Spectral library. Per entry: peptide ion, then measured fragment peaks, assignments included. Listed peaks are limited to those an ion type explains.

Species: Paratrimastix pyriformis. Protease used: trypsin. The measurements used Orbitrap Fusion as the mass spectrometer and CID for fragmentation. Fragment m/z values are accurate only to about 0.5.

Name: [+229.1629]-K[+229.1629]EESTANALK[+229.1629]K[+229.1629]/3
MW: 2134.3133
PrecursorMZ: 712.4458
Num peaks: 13
376.16 56 y1
459.39 36 y4^2
551.94 36 y6^2
552.98 47 b6^2
587.47 39 b1
609.81 75 b7^2
688.56 35 a2
702.37 100 b9^2
733.66 70 y2
775.43 28 y10^2
845.50 38 b3
846.56 44 y3
880.50 41 b10^2
How sure: 99%

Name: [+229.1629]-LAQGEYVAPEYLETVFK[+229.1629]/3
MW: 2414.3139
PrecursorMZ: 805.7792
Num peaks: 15
376.27 7 y1
377.21 1 y1+i
523.32 47 y2
622.41 4 y3
623.38 2 y3+i
723.48 3 y4
724.48 1 y4+i
847.21 3 b13^2
852.45 2 y5
888.89 8 b14-18^2 or b14-17^2
938.48 100 b15-18^2
947.39 12 b15^2
990.58 3 b7
991.77 2 b7+i
1061.65 7 b8
How sure: 99%